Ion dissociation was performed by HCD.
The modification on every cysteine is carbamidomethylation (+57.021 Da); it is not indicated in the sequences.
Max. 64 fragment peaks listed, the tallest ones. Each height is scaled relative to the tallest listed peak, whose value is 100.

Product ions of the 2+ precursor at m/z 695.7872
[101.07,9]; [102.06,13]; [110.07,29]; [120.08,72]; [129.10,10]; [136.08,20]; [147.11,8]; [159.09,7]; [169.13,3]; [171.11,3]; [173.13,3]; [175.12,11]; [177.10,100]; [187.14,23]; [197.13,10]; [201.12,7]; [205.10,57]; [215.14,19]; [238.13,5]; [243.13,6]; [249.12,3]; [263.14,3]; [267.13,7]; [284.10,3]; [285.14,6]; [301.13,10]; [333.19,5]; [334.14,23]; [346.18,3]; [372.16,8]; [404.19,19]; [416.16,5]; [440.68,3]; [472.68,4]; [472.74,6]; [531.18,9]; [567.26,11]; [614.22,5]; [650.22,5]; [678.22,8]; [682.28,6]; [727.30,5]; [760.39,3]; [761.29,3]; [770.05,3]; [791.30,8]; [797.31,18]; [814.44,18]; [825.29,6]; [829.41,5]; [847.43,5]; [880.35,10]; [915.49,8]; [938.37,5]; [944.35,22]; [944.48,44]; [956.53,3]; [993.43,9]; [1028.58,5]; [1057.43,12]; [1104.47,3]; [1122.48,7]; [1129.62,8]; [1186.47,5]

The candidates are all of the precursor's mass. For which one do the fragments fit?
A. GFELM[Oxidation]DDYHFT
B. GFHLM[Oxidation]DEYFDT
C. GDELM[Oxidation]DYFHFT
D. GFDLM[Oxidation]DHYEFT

GFELM[Oxidation]DDYHFT, candidate A. b and y ions that find a matching peak: 11 for A, 2 for B, 2 for C and 3 for D.

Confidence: almost certain, 99%
Assigned peaks: 267.13: y2, 404.19: y3, 567.26: y4, 682.28: y5, 797.31: y6, 944.35: y7, 472.68: y7^2, 1057.43: y8, 1186.47: y9, 205.10: b2, 334.14: b3, 102.06: y1-18, 249.12: y2-18, 880.35: y7-64, 440.68: y7-64^2, 1122.48: y9-64, 177.10: a2, 215.14: internal EL-28, 243.13: internal EL, 285.14: internal HF, 301.13: internal YH, 416.16: internal DYH, 531.18: internal DDYH, 110.07: immonium H, 120.08: immonium F, 136.08: immonium Y